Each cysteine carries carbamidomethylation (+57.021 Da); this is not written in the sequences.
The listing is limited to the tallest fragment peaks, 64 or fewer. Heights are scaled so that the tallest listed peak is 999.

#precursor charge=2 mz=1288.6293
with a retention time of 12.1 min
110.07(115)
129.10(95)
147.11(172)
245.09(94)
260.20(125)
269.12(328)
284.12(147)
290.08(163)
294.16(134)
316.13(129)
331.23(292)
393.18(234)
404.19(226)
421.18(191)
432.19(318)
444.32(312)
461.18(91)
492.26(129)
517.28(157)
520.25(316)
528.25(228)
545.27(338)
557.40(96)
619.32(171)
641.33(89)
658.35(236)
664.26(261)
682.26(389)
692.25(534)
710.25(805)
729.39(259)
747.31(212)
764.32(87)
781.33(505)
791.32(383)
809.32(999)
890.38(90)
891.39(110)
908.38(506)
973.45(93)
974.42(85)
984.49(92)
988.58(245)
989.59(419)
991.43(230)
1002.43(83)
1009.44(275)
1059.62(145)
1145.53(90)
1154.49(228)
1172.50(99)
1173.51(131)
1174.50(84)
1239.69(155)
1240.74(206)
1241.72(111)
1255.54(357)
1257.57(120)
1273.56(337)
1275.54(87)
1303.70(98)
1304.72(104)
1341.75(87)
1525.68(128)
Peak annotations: 147.11: y1 +K | 260.20: y2 +I | 331.23: y3 +A | 444.32: y4 +I | 557.40: y5 +L | 988.58: y9 | 1059.62: y10 +A | 1303.70: y12 +PM[Oxidation] | 290.08: b2 +EC | 710.25: b6 | 809.32: b7 +V | 908.38: b8 +V | 1009.44: b9 +T | 1172.50: b10 +Y | 1273.56: b11 +T | 129.10: y1-18 | 692.25: b6-18 | 791.32: b7-18 | 890.38: b8-18 | 991.43: b9-18 | 1154.49: b10-18 | 1255.54: b11-18 | 682.26: a6 | 781.33: a7 | 245.09: int PM[Oxidation] | 269.12: int PGN | 284.12: int PEG | 294.16: int GHV | 316.13: int PM[Oxidation]A | 421.18: int PEGH | 432.19: int PGNY | 520.25: int PEGHV | 545.27: int PGNYL | 619.32: int PEGHVV | 658.35: int PGNYLI | 110.07: immonium H
Best hit: ECPEGHVVTYTPM[Oxidation]APGNYLIAIK
Chance of being right: 0.99
Modifications: oxidation on M13; Chemical formula: C115H178N28O35S2; Bond coverage: 14 of 22; Precursor neutral mass: 2575.244 Da; Residues whose order the peaks leave open: E1-C2, P3-H6, P12-M13, P15-Y18

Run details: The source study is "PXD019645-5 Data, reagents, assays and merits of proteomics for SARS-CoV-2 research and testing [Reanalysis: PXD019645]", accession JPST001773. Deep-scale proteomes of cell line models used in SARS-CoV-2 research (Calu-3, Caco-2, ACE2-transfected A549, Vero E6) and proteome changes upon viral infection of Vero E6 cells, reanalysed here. Proteolytic enzyme: trypsin. Data acquired on Orbitrap Fusion Lumos.